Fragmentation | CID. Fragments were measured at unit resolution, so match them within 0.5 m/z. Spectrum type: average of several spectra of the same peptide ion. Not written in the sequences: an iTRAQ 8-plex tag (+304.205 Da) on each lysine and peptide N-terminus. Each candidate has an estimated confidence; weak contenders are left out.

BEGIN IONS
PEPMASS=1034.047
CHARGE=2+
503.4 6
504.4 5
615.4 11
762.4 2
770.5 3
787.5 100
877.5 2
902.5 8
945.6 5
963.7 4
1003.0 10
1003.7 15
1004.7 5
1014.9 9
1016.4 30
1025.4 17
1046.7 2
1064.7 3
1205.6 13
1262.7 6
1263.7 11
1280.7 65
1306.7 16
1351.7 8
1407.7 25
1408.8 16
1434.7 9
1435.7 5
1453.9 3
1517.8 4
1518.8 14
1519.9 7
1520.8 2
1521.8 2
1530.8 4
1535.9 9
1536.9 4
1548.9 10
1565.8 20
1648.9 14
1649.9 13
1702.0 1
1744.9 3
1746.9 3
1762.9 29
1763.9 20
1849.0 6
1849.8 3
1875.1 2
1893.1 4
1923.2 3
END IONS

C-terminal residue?
Arginine (R).

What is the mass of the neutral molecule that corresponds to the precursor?
(m/z − 1.00728) × 2 = 2066.079 Da.

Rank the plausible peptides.
NLQTTTTTDATLPTER
Confidence in the match: almost certain, 99%

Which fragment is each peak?
787.5: y7, 1280.7: b9, 1407.7: y13, 1565.8: b12, 1025.4: parent-H2O++, 1408.8: y13 13C, 1306.7: y12, 1003.7: y9, 1518.8: y14-NH3, 1648.9: y15, 1205.6: y11, 1649.9: y15 13C, 615.4: y5, 1263.7: b9-NH3, 1548.9: b12-NH3, 1535.9: y14, 1434.7: b11-H2O, 902.5: y8, 1351.7: b10, 1519.9: y14-NH3 13C, 1262.7: b9-H2O, 945.6: b6-H2O, 1004.7: y9 13C, 1893.1: b15, 1517.8: y14-H2O, 1536.9: y14 13C, 963.7: b6, 1746.9: b14-NH3, 1064.7: b7, 770.5: y7-NH3, 1046.7: b7-H2O, 1875.1: b15-H2O

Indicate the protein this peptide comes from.
Pentatricopeptide repeat-containing protein At3g04760, chloroplastic (At3g04760, Q9SR00), residues 62 to 77.

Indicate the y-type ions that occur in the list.
y5, y7, y8, y9, y11, y12, y13, y14 and y15.

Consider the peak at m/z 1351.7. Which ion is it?
At m/z 1351.7: b10, corresponding to the first 10 residues (NLQTTTTTDA), charge 1+.

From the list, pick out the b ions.
b6, b7, b9, b10, b12 and b15.